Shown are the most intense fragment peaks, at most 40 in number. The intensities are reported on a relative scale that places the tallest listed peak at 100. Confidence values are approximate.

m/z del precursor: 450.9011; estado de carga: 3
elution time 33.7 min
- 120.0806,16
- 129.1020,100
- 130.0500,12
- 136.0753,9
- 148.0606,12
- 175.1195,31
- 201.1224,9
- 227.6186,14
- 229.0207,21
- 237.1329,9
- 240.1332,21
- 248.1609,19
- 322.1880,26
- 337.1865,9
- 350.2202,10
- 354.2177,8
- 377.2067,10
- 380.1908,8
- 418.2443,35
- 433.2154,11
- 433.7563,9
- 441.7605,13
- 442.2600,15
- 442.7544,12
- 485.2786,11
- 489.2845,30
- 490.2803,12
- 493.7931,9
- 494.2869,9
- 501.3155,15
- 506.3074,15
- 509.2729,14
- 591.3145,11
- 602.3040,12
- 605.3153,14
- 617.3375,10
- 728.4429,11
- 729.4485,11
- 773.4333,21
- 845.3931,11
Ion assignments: y2 +KT (248.1609); y3 +E (377.2067); y4 +L (490.2803); y5 +D (605.3153); b4 (418.2443); b5 +A (489.2845); b6 +Q (617.3375); y4-NH3^2 (237.1329); y7-NH3 (845.3931); imm F (120.0806)
Call: KAFAAQEDLEKT
Confidence: 99%
Mods: none
Molecular formula: C59H95N15O21
Monoisotopic mass: 1349.6827 Da
Mass error: -0.9 ppm
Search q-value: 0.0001
Protein match: Radixin (RDX, P35241)
Position in protein: 448-459
Measured neutral mass: 1349.681 Da
Order not fixed by the main ion series: K1-A4, K11-T12

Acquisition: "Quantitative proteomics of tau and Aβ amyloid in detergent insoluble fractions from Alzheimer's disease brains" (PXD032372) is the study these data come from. The origin of the sample is Homo sapiens. Recorded for this sample: material: frontal cortex; clinical group: Alzheimer's disease. The digestion used Lys-N. MS instrument: Orbitrap Eclipse | fragmentation: HCD.